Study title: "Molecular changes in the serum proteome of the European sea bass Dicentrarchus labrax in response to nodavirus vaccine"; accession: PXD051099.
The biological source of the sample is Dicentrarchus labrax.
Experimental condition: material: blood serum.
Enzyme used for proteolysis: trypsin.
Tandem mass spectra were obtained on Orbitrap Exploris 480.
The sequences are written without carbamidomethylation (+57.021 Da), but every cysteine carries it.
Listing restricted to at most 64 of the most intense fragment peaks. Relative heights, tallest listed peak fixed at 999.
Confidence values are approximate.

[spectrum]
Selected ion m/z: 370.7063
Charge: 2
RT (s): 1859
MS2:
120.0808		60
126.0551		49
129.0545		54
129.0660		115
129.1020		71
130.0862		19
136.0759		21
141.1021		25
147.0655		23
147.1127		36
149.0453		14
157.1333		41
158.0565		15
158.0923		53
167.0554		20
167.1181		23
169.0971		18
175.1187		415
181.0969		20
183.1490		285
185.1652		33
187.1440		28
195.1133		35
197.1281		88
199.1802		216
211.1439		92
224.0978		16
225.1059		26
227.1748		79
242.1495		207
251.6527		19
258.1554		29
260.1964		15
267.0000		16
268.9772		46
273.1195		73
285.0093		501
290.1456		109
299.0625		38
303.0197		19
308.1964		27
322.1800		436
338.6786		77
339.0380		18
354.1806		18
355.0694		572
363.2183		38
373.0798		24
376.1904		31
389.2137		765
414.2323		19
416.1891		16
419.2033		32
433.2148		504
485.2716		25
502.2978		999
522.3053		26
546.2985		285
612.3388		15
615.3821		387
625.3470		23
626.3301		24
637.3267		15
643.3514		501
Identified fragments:
158.0923,y1-NH3
167.1181,a2
175.1187,y1
195.1133,b2
308.1964,b3
322.1800,y7++
376.1904,y4
416.1891,y5-NH3
433.2148,y5
546.2985,y6
625.3470,y7-H2O
626.3301,y7-NH3
643.3514,y7
Best hit: PPIGGSGR
Probability correct: 98%
Formula: C31H53N11O10; Precursor mass error: +0.5 ppm; From protein: Fibrinogen beta chain (fgb, A0A8C4DSN1); Location: 64-71; Taxon: Dicentrarchus labrax; Order not fixed by the main ion series: G5-G7